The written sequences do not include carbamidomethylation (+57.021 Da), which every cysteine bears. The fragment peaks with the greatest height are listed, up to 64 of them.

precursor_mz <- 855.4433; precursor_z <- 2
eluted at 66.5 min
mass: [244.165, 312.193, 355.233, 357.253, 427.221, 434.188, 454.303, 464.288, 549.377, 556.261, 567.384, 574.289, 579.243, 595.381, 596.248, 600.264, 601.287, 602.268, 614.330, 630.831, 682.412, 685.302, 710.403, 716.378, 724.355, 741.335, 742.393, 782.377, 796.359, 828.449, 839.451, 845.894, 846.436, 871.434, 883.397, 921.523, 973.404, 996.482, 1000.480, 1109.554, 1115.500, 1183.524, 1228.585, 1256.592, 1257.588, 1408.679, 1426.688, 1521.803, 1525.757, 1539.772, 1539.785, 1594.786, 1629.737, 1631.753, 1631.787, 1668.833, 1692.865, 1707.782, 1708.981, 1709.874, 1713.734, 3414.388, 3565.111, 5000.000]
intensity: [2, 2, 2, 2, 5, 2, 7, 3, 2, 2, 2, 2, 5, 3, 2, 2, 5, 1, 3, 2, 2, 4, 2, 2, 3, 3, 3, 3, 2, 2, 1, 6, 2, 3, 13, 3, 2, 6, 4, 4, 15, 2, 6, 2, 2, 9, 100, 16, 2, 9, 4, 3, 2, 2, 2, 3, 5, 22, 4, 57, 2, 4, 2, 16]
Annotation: 244.165 is y2; 357.253 is y3; 454.303 is y4; 614.330 is y5; 742.393 is y6; 871.434 is y7; 1000.480 is y8; 1115.500 is y9; 1228.585 is y10; 1426.688 is y12; 1539.772 is y13; 595.381 is b6; 710.403 is b7; 839.451 is b8; 1256.592 is b11; 427.221 is y7-H2O++; 1408.679 is y12-H2O; 464.288 is b5-H2O; 567.384 is a6; 682.412 is a7; 846.436 is parent-H2O++; 1709.874 is parent; 312.193 is int. LPT; 556.261 is int. PTLDE; 685.302 is int. PTLDEE; 1257.588 is b11 13C
Potential peptides:
* LGLPTLDEEQCPLPK: almost certain, 99%
Formula: C75H124N18O25S

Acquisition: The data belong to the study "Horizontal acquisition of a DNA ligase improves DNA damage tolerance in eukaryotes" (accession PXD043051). The sample was taken from Adineta vaga. Recorded for this sample: material: whole animal soluble protein extract. Peptides were produced with trypsin as the protease. Spectra were acquired on timsTOF Pro.